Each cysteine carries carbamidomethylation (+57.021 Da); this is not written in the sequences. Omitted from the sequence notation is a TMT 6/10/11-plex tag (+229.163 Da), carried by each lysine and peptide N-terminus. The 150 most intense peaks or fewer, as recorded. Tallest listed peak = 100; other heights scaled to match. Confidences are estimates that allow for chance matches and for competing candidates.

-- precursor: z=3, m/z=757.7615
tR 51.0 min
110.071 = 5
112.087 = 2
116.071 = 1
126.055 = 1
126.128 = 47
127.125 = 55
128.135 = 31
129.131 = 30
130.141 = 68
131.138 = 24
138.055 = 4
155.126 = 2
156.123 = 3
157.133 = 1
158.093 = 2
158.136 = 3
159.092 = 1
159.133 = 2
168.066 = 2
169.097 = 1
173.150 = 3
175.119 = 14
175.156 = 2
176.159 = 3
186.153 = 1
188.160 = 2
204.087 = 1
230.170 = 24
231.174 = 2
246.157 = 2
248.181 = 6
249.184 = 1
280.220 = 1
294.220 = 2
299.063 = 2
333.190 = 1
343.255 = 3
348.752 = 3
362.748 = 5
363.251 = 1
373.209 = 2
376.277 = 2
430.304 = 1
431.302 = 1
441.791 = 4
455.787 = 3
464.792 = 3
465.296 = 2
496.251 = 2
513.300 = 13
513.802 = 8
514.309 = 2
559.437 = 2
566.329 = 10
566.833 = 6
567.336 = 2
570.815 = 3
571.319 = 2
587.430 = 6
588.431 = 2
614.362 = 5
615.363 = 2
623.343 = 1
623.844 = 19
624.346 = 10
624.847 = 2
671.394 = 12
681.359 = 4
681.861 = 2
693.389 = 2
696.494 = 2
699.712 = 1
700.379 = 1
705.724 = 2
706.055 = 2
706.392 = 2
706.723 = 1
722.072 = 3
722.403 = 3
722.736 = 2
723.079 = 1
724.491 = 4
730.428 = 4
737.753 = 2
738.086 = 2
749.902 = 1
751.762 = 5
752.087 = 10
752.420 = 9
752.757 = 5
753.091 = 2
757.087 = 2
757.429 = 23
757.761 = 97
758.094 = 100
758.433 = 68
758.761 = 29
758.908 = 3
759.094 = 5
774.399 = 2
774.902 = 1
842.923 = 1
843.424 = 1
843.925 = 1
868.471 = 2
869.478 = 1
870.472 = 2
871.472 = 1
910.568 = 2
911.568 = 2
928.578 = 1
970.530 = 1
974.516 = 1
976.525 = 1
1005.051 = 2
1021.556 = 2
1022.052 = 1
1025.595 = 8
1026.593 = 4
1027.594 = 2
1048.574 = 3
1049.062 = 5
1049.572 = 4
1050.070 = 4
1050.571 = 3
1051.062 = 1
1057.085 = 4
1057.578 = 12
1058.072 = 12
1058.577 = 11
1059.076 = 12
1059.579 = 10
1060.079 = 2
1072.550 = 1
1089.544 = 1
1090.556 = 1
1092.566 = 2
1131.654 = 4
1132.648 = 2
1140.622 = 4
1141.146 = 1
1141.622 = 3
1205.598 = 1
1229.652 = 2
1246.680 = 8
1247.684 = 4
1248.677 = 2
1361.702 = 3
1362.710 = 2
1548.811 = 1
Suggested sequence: KHWN[+0.9840]DCKPALSAR
Estimated probability: 99%
Modifications: deamidation on N4; Formula: C92[13C]12H166N25[15N]3O26S; Precursor error: +2.8 ppm; Order taken from the database: C6-K7, P8-L10
Fragment matches: y(1) 175.119 | y(2) 246.157 | y(3) 333.190 | y(6) 614.362 | y(8) 1131.654 | y(8)++ 566.329 | y(9) 1246.680 | y(9)++ 623.844 | y(10) 1361.702 | y(10)++ 681.359 | y(11)++ 774.399 | y(12)++ 842.923 | b(1) 587.430 | b(1)++ 294.220 | b(2) 724.491 | b(2)++ 362.748 | b(3) 910.568 | b(3)++ 455.787 | b(4) 1025.595 | b(4)++ 513.300 | b(5) 1140.622 | b(5)++ 570.815 | y(1)-NH3 158.093 | y(9)-NH3 1229.652 | b(11)-NH3++ 1005.051 | a(1) 559.437 | a(2) 696.494 | parent-H2O+++ 751.762 | parent-NH3+++ 752.087 | parent+++ 757.761 | int PA 169.097 | H immonium 110.071 | R-NH3 immonium 112.087 | W immonium 159.092 | cleaved tag 230.170 | reporter 126.128 | reporter 127.125 | reporter 128.135 | reporter 129.131 | reporter 130.141 | reporter 131.138 | cleaved tag 13C 231.174 | b(2)++ 13C 363.251 | b(4)++ 13C 513.802 | b(4)++ 13C2 514.309 | y(8)++ 13C 566.833 | y(8)++ 13C2 567.336 | b(5)++ 13C 571.319 | b(1) 13C 588.431 | y(6) 13C 615.363 | y(9)++ 13C 624.346 | y(9)++ 13C2 624.847 | y(10)++ 13C 681.861 | parent-NH3+++ 13C 752.420 | parent-NH3+++ 13C2 752.757 | parent-NH3+++ 13C3 753.091 | parent+++ 13C 758.094 | parent+++ 13C2 758.433 | parent+++ 13C3 758.761 | y(11)++ 13C 774.902 | y(12)++ 13C 843.424 | y(12)++ 13C2 843.925 | b(3) 13C 911.568 | b(4) 13C 1026.593 | b(4) 13C2 1027.594 | y(8) 13C 1132.648 | b(5) 13C 1141.622 | y(9) 13C 1247.684 | y(9) 13C2 1248.677 | y(10) 13C 1362.710

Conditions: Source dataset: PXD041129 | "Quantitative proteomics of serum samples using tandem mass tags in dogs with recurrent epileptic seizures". Taxon: Canis lupus. Experimental condition: material: serum. The peptides result from digestion with trypsin. Source instrument: Q Exactive.